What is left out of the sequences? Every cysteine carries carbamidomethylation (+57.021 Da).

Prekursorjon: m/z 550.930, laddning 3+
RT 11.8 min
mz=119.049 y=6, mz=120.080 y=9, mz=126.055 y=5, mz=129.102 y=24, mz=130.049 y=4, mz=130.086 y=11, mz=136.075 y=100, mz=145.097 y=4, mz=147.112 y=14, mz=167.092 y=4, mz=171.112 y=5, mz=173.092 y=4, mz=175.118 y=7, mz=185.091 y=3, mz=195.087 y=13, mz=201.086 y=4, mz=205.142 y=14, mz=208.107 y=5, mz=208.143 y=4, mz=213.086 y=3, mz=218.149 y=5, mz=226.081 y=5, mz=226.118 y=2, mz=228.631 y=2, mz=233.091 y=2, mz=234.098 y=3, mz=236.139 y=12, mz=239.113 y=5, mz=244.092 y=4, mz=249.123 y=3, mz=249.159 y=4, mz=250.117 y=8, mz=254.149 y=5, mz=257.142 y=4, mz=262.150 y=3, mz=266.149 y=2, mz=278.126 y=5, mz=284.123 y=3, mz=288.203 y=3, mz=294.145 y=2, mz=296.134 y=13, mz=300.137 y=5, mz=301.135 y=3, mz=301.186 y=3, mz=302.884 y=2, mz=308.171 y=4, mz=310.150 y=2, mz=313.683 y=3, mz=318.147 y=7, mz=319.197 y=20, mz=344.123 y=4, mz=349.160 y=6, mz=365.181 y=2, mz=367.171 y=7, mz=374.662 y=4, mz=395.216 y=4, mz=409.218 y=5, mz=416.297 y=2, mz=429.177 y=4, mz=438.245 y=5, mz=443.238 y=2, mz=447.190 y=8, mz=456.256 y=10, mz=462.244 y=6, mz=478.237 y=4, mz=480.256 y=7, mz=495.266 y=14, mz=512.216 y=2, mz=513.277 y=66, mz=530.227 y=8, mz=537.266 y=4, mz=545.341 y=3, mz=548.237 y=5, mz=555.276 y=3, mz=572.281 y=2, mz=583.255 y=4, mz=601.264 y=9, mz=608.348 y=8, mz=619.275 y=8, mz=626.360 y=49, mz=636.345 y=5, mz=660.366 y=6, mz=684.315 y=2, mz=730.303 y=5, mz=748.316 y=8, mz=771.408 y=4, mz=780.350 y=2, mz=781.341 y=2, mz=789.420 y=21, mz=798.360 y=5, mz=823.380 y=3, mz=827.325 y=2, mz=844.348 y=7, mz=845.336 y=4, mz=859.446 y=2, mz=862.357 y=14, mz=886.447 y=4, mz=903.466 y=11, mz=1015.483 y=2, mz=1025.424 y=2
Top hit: [Acetyl]-M[Oxidation]KETAENYLGHTAK 0.98
Modified residues: acetylation on the N-terminus and oxidation on M1 | Chemical formula: C70H111N19O25S | Cleavages seen: 12 of 13 | Protein: Stress-70 protein, mitochondrial (Hspa9, P38647) | Protein's organism: Mus musculus | Residues the ladder does not order: M1-K2
Explained peaks:
* 147.112 = y_1
* 218.149 = y_2
* 319.197 = y_3
* 456.256 = y_4
* 228.631 = y_4++
* 513.277 = y_5
* 257.142 = y_5++
* 626.360 = y_6
* 313.683 = y_6++
* 789.420 = y_7
* 395.216 = y_7++
* 903.466 = y_8
* 318.147 = b_2
* 447.190 = b_3
* 548.237 = b_4
* 619.275 = b_5
* 748.316 = b_6
* 374.662 = b_6++
* 862.357 = b_7
* 1025.424 = b_8
* 129.102 = y_1-H2O
* 130.086 = y_1-NH3
* 301.186 = y_3-H2O
* 438.245 = y_4-H2O
* 495.266 = y_5-H2O
* 608.348 = y_6-H2O
* 771.408 = y_7-H2O
* 886.447 = y_8-NH3
* 1015.483 = y_9-NH3
* 254.149 = b_2-CH4SO
* 300.137 = b_2-H2O
* 429.177 = b_3-H2O
* 530.227 = b_4-H2O
* 555.276 = b_5-CH4SO
* 601.264 = b_5-H2O
* 301.135 = b_5-H2O++
* 684.315 = b_6-CH4SO
* 730.303 = b_6-H2O
* 798.360 = b_7-CH4SO
* 844.348 = b_7-H2O
* 845.336 = b_7-NH3
* 145.097 = int TA-CO
* 167.092 = int GH-CO
* 171.112 = int LG
* 173.092 = int TA
* 195.087 = int GH
* 201.086 = int AE
* 226.081 = int EN-H2O
* 239.113 = int HT
* 244.092 = int EN
* 278.126 = int GHT-H2O
* 296.134 = int GHT
* 308.171 = int LGH
* 310.150 = int HTA
* 367.171 = int GHTA
* 409.218 = int LGHT
* 136.075 = imm(Y)

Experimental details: organism=Mus musculus. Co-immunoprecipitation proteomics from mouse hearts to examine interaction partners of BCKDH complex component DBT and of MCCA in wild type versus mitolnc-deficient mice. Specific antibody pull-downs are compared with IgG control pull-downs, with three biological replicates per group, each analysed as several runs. Conditions of this sample: genotype: wild type; treatment: anti-MCCA antibody pull-down. Protease used: trypsin. Fragmentation was carried out by HCD, with Q Exactive as the instrument.